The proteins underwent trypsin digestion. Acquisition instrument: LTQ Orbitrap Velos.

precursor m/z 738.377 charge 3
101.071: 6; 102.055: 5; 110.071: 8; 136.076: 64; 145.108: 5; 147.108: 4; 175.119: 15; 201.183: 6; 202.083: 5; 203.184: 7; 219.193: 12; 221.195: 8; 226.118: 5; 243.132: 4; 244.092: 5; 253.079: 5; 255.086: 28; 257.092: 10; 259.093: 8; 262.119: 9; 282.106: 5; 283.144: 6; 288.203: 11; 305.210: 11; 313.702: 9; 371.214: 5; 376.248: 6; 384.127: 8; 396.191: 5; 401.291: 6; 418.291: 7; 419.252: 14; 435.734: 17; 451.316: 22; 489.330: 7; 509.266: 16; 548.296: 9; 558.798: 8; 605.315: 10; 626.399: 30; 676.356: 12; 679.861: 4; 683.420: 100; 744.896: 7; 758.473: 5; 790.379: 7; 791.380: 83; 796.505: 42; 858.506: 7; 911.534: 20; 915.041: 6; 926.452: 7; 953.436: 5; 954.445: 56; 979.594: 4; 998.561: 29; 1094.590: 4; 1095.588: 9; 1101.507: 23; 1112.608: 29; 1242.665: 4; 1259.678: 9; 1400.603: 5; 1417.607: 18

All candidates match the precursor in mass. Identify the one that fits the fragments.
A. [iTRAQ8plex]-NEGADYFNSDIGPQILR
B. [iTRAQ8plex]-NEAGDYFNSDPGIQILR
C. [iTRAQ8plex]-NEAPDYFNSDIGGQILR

[iTRAQ8plex]-NEGADYFNSDIGPQILR, labeled A.

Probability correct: 0.99
Assigned peaks:
101.071  Q immonium
102.055  E immonium
136.076  Y immonium
175.119  y1
202.083  internal NS
226.118  internal PQ
244.092  internal GAD
262.119  internal FN
288.203  y2
305.210  cleaved tag
313.702  y5²⁺
401.291  y3
419.252  b1
548.296  b2
605.315  b3
626.399  y5
676.356  b4
683.420  y6
791.380  b5
796.505  y7
911.534  y8
926.452  a6
954.445  b6
998.561  y9
1094.590  y10-H2O
1095.588  y10-NH3
1101.507  b7
1112.608  y10
1242.665  y11-NH3
1259.678  y11
1400.603  b10-NH3
1417.607  b10